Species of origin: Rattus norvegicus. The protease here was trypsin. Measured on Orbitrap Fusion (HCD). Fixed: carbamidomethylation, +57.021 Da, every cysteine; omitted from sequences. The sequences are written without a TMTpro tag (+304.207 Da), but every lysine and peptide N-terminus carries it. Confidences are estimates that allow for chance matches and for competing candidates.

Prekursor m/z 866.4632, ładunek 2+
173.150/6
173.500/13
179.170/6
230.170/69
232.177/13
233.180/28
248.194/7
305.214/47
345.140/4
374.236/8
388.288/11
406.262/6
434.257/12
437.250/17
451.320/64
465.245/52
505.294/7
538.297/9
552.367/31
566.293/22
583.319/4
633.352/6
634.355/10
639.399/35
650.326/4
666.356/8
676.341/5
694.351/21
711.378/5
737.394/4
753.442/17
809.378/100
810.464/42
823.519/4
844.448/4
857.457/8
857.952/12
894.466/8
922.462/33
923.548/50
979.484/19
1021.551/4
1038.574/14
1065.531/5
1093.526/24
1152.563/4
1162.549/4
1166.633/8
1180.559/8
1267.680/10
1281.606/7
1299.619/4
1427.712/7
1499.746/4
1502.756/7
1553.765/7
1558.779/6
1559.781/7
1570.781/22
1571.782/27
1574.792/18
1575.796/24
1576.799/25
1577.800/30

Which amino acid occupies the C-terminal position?
It is lysine (K).

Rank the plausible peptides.
CTQDLGNSTK (prob. 99%)

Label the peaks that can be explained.
305.214 is tag ion; 345.140 is int(TQD); 437.250 is a1; 451.320 is y1; 465.245 is b1; 538.297 is a2; 552.367 is y2; 566.293 is b2; 639.399 is y3; 666.356 is a3; 676.341 is b3-H2O; 694.351 is b3; 753.442 is y4; 809.378 is b4; 810.464 is y5; 857.457 is parent-H2O++; 857.952 is parent-NH3++; 894.466 is a5; 922.462 is b5; 923.548 is y6; 979.484 is b6; 1021.551 is y7-NH3; 1038.574 is y7; 1065.531 is a7; 1093.526 is b7; 1152.563 is a8; 1162.549 is b8-H2O; 1166.633 is y8; 1180.559 is b8; 1267.680 is y9; 1281.606 is b9

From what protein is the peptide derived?
Talin 1 (Tln1, G3V852), residues 1136 to 1145; it is shared, with other genes numbering 1.

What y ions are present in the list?
y1, y2, y3, y4, y5, y6, y7, y8 and y9.

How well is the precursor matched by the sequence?
The calculated m/z comes out at 866.4632, for an error of 0.0 ppm.